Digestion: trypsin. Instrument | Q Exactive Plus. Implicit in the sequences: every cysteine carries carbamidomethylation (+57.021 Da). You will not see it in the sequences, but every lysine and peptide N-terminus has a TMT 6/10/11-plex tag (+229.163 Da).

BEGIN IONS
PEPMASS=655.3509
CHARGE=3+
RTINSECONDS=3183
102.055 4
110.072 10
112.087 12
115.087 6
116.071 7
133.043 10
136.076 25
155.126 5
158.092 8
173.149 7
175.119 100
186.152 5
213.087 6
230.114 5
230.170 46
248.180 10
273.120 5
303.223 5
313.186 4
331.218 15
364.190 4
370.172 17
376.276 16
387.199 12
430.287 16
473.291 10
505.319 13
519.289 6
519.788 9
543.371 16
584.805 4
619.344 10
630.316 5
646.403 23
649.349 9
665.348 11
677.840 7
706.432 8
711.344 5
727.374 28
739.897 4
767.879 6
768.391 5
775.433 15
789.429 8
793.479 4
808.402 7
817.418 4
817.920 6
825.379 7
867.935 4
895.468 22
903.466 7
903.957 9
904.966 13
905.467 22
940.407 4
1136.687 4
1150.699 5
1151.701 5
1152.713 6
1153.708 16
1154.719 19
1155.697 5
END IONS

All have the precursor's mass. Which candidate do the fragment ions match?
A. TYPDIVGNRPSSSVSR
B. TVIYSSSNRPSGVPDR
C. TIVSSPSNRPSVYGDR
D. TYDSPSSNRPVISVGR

Choice B, TVIYSSSNRPSGVPDR. b and y ions with a match: 4 for A, 16 for B, 6 for C and 4 for D.

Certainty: 99%
Peaks accounted for: 175.119 = y1, 387.199 = y3, 630.316 = y6, 727.374 = y7, 364.190 = y7^2+, 711.344 = y13^2+, 767.879 = y14^2+, 817.418 = y15^2+, 331.218 = b1, 430.287 = b2, 543.371 = b3, 706.432 = b4, 619.344 = b9^2+, 739.897 = b12^2+, 789.429 = b13^2+, 895.468 = b15^2+, 158.092 = y1-NH3, 273.120 = y2-NH3, 370.172 = y3-NH3, 303.223 = a1, 649.349 = precursor-H2O^3+, 213.087 = PD internal, 112.087 = immonium R-NH3, 136.076 = immonium Y, 230.170 = tag ion, 817.920 = y15^2+ iso1